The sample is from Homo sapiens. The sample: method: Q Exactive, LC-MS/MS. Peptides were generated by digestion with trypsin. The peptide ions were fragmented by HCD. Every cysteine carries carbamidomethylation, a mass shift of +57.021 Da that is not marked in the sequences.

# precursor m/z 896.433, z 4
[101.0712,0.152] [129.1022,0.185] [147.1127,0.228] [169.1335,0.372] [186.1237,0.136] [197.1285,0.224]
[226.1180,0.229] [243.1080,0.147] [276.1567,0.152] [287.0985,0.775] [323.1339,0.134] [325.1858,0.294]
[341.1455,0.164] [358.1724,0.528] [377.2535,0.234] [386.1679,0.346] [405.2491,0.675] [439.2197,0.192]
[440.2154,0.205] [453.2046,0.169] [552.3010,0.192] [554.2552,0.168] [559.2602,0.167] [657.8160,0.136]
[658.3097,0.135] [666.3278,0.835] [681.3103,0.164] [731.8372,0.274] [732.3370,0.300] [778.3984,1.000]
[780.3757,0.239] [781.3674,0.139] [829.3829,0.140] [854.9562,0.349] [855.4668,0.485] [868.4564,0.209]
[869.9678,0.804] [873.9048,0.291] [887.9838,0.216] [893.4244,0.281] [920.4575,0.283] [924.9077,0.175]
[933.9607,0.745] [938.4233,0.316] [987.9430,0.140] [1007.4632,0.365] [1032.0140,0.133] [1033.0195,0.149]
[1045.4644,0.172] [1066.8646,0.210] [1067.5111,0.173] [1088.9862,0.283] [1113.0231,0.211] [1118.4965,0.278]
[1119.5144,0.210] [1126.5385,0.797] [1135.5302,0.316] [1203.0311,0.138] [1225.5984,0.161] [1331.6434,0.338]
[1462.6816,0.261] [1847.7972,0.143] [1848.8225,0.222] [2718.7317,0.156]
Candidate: GDNVPQVN[Deamidated]GENTERHAQPPPIPVQNDPELYEK, low, 60%; alternatively GDNVPQVNGEN[Deamidated]TERHAQPPPIPVQNDPELYEK, very low, 10%; alternatively GDNVPQVNGENTERHAQ[Deamidated]PPPIPVQNDPELYEK, very low, 5%; alternatively GDNVPQ[Deamidated]VNGENTERHAQPPPIPVQNDPELYEK, very low, 5%
The fragments leave the site open.
Source protein: SR-related and CTD-associated factor 8 (SCAF8, Q9UPN6)
Ions assigned for the first candidate: 147.1127 y1, 276.1567 y2, 439.2197 y3, 552.3010 y4, 778.3984 y6, 893.4244 y7, 1007.4632 y8, 1135.5302 y9, 1331.6434 y11, 666.3278 y11²⁺, 868.4564 y15²⁺, 287.0985 b3, 386.1679 b4, 1847.7972 b17, 681.3103 b19³⁺, 1126.5385 b21²⁺, 129.1022 y1-H2O, 1118.4965 y9-NH3, 559.2602 y9-H2O²⁺, 657.8160 y11-NH3²⁺, 358.1724 a4, 325.1858 int VPQ, 405.2491 int PPPI, 440.2154 int PQVN[Deamidated], 554.2552 int PVQND, 101.0712 imm. Q